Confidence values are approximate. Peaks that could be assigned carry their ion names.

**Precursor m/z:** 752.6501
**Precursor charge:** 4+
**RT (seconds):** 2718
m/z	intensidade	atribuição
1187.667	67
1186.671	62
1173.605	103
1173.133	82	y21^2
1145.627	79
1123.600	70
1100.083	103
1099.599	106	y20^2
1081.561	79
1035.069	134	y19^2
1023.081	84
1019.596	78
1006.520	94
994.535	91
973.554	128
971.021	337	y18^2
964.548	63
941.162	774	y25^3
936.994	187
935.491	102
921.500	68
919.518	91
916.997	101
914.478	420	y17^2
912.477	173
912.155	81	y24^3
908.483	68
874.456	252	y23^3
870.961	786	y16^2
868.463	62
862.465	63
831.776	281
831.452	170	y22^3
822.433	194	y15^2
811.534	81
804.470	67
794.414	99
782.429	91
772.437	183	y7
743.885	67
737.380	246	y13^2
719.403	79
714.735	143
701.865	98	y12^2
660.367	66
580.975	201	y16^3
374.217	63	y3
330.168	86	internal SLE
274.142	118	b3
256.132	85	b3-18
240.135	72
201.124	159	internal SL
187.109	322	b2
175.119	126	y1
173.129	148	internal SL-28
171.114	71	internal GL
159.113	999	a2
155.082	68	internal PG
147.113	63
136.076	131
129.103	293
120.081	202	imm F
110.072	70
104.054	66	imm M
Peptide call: SVSLEFFEKLSPGLAMERVDGLVEAQR - secure
Modified residues: none; Formula: C133H215N35O42S; Explained intensity: 65%; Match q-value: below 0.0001; Protein: Peptidase, M24 family (DVU_0296, Q72FB8); Organism: Nitratidesulfovibrio vulgaris; Neutral mass: 3006.571 Da; Order not fixed by the main ion series: S1-V2, G13-L14, M16-D20, G21-E24, A25-Q26

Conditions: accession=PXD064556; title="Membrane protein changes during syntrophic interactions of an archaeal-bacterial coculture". The study covers Nitratidesulfovibrio vulgaris str. Hildenborough and Methanococcus maripaludis S2. The digesting enzyme was trypsin. Spectra were acquired by HCD fragmentation; the instrument was Orbitrap Exploris 480.